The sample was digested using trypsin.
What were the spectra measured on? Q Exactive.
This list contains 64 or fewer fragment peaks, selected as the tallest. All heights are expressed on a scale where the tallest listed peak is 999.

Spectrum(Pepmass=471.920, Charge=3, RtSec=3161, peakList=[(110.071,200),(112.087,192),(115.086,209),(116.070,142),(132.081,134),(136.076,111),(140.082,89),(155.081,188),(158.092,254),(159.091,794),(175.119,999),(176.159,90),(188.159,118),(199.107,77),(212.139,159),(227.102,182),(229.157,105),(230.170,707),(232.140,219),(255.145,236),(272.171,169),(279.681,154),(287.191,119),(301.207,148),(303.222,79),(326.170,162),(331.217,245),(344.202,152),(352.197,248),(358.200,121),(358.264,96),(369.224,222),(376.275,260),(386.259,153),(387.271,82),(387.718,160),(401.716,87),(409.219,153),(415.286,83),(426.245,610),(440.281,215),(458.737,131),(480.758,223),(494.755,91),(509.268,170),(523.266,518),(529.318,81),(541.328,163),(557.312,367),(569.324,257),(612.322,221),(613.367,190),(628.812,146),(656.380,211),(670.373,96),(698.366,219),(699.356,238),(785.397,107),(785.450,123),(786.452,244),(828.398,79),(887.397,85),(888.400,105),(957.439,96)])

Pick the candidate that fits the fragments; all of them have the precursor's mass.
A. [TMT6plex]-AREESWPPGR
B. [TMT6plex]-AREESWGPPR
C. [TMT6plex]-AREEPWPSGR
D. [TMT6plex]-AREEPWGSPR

The answer is B. Count of matched b and y ions: 12 for A, 14 for B, 8 for C and 8 for D.

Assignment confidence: 99%
Matched peaks: 112.087 [Imm-R-NH3], 155.081 [internal GP], 158.092 [y1-NH3], 159.091 [Imm-W], 175.119 [y1], 229.157 [b2^2], 230.170 [tag ion], 255.145 [y2-NH3], 272.171 [y2], 301.207 [b1], 352.197 [y3-NH3], 358.200 [b4^2], 369.224 [y3], 401.716 [b5^2], 409.219 [y4-NH3], 426.245 [y4], 440.281 [b2-NH3], 494.755 [b6^2], 523.266 [b7^2], 569.324 [b3-NH3], 612.322 [y5], 698.366 [b4-NH3], 699.356 [y6], 785.397 [b5-NH3], 828.398 [y7], 957.439 [y8]